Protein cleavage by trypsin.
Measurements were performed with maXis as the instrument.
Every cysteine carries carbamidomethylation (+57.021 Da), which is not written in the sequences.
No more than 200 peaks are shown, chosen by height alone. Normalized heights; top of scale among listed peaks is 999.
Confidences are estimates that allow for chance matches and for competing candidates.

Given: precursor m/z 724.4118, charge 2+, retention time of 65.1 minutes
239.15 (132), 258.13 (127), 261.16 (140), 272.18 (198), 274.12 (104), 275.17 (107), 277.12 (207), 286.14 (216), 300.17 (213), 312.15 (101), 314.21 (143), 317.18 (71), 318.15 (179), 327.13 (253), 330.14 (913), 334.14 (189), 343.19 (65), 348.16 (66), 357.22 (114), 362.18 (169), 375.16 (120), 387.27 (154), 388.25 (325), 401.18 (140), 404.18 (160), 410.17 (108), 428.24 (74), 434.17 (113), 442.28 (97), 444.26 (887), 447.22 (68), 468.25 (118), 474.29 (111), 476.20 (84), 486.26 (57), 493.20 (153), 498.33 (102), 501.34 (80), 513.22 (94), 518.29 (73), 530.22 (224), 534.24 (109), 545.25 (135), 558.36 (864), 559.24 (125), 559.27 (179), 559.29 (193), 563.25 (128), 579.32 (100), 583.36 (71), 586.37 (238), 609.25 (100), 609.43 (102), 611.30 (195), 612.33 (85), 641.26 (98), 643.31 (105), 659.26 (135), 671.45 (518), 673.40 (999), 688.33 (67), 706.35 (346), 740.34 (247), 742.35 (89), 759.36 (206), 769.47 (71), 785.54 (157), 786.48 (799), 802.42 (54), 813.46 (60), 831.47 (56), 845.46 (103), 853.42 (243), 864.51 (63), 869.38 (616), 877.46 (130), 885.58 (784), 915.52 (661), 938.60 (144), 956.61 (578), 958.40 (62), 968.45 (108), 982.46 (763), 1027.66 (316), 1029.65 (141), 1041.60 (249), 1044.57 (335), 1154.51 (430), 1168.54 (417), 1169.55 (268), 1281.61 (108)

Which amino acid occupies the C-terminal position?
Residue: lysine (K).

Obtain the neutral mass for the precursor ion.
Using (m/z − 1.00728) × 2, the mass is 1446.809 Da.

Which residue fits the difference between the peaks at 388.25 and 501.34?
They sit 113.09 apart, and that matches leucine or isoleucine (L/I) (residue mass 113.08).

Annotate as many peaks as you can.
275.17 is y2, 388.25 is y3, 501.34 is y4, 558.36 is y5, 671.45 is y6, 885.58 is y8, 956.61 is y9, 1027.66 is y10, 563.25 is b6, 938.60 is y9-18, 274.12 is b3-18, 545.25 is b6-18, 759.36 is b8-18, 330.14 is internal-FEA-18, 334.14 is internal-GFE, 348.16 is internal-FEA

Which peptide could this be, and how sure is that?
SGFEAATLIGLLQK
Chance of being right: 0.99

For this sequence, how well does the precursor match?
The computed m/z is 724.4114; the error is therefore +0.6 ppm.